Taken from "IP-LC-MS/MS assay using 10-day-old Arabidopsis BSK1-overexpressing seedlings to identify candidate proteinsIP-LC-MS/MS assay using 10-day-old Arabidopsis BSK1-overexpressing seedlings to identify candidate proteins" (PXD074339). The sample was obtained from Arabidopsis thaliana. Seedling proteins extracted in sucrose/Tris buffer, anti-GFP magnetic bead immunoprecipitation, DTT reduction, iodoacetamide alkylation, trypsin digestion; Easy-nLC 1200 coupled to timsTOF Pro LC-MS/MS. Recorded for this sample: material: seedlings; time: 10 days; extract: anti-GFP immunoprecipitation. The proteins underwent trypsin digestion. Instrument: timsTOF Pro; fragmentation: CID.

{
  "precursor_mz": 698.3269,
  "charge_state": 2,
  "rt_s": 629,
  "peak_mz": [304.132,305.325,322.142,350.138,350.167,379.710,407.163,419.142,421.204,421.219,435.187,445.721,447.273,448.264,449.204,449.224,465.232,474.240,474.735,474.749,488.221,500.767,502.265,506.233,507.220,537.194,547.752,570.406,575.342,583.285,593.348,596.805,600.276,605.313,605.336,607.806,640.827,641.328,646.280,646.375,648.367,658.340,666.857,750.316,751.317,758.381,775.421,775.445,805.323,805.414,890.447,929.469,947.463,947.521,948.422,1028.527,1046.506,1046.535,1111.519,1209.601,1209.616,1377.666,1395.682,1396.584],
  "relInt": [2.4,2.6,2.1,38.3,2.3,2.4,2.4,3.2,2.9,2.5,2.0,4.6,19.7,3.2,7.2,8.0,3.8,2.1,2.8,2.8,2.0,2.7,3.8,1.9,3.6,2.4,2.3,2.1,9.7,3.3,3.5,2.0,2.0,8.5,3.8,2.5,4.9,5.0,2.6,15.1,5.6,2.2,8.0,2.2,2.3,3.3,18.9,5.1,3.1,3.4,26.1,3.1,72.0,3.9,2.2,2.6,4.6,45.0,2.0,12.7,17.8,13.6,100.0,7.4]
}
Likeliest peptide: DAYVGDEAQSK(cam)R
How sure: 70%
Measured neutral mass: 1394.639 Da
Peak identities: a_3 = 322.142 | b_3 = 350.138 | y_7(2+) = 445.721 | y_3 = 447.273 | b_4 = 449.204 | y_8-18(2+) = 465.232 | y_8(2+) = 474.240 | b_5-18 = 488.221 | b_5 = 506.233 | y_4 = 575.342 | y_10(2+) = 605.313 | y_11(2+) = 640.827 | y_11(2+) 13C = 641.328 | y_5 = 646.375 | b_7 = 750.316 | y_6-17 = 758.381 | y_6 = 775.421 | y_7 = 890.447 | y_8-18 = 929.469 | y_8 = 947.463 | y_9-18 = 1028.527 | y_9 = 1046.535 | y_10 = 1209.601